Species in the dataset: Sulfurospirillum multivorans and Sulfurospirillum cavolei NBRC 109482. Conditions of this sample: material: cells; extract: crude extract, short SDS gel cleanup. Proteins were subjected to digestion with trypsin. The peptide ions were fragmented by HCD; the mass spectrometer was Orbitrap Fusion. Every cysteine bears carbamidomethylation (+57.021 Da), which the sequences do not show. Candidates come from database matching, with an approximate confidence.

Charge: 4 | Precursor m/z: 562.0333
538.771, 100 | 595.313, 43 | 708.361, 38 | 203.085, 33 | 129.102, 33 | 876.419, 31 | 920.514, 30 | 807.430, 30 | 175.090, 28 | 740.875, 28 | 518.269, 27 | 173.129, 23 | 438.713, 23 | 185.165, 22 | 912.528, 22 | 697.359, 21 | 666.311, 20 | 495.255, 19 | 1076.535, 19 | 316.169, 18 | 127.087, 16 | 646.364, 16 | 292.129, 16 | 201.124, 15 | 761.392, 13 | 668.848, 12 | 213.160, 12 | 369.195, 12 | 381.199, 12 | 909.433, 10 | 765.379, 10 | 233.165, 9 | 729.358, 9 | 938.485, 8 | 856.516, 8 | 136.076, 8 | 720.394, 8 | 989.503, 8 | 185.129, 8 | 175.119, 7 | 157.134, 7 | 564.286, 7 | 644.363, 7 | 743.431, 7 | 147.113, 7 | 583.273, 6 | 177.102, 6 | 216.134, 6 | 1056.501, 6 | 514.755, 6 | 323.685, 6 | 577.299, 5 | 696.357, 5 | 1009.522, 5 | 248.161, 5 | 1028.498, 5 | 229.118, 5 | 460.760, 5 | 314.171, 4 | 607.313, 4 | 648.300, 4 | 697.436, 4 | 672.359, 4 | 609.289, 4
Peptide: TSKYEGVSGFISIDDKGNATR
ID confidence: very high
Chemical formula: C96H153N27O35 | Theoretical neutral mass: 2244.1022 Da | Matched intensity: 53% | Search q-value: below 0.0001 | Protein's organism: Sulfurospirillum multivorans | Precursor neutral mass: 2244.104 Da | Order not fixed by the main ion series: T1-E5, G17-T20
Annotated peaks:
136.076  imm. Y
173.129  internal-IS-CO
175.119  y1
201.124  internal-IS
216.134  internal-SK
229.118  internal-ID
292.129  internal-SGF
323.685  y6^2
381.199  y7^2
438.713  y8^2
495.255  y9^2
518.269  y5
538.771  y10^2
595.313  y11^2
609.289  b5
646.364  y6
648.300  b6-H2O
666.311  b6
668.848  y12^2
697.359  y13^2
740.875  y14^2
761.392  y7
765.379  b7
876.419  y8
909.433  b9
989.503  y9
1056.501  b10
1076.535  y10